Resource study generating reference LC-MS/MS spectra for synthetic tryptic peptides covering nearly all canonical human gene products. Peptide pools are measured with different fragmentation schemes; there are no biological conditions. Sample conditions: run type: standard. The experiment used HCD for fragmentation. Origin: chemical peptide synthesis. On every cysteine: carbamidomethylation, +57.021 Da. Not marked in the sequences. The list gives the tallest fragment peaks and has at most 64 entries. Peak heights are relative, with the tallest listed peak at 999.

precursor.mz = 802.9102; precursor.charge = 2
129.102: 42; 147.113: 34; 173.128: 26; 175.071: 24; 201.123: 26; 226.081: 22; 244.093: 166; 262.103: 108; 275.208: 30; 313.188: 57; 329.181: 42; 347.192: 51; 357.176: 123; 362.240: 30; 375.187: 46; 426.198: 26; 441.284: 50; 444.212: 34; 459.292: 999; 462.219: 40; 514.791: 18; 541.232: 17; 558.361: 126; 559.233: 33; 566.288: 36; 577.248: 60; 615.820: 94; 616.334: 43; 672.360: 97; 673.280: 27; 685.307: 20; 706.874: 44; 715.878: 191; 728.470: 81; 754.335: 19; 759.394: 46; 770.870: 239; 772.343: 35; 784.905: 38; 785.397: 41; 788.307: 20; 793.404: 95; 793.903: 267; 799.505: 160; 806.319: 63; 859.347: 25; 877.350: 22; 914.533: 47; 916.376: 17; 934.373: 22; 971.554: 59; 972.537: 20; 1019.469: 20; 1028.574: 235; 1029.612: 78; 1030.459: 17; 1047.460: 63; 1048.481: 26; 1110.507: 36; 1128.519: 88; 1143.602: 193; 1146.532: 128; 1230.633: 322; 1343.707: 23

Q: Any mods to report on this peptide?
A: The answer is no.

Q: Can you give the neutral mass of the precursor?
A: Neutral mass = 2 × (m/z − 1.00728) = 1603.806 Da.

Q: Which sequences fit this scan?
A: SSSLSDGGDAGLVPSKK (confidence 99%)

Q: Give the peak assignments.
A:
147.11  y1
275.21  y2
362.24  y3
459.29  y4
558.36  y5
728.47  y7
799.51  y8
914.53  y9
971.55  y10
1028.57  y11
514.79  y11 2+
1143.60  y12
1230.63  y13
615.82  y13 2+
1343.71  y14
672.36  y14 2+
715.88  y15 2+
759.39  y16 2+
175.07  b2
262.10  b3
375.19  b4
462.22  b5
577.25  b6
806.32  b9
877.35  b10
934.37  b11
1047.46  b12
1146.53  b13
129.10  y1-H2O
441.28  y4-H2O
706.87  y15-H2O 2+
244.09  b3-H2O
357.18  b4-H2O
444.21  b5-H2O
559.23  b6-H2O
673.28  b8-H2O
788.31  b9-H2O
859.35  b10-H2O
1128.52  b13-H2O
347.19  a4
1019.47  a12
793.90  precursor-H2O 2+
173.13  int. SL-CO
201.12  int. SL
313.19  int. PSK

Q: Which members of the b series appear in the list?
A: b2, b3, b4, b5, b6, b9, b10, b11, b12 and b13.

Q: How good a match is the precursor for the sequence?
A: Since the calculated m/z is 802.9099, the error works out to +0.3 ppm.

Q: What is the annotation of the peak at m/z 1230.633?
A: The signal at m/z 1230.633 is annotated y13: the last 13 residues (SDGGDAGLVPSKK), charge 1+.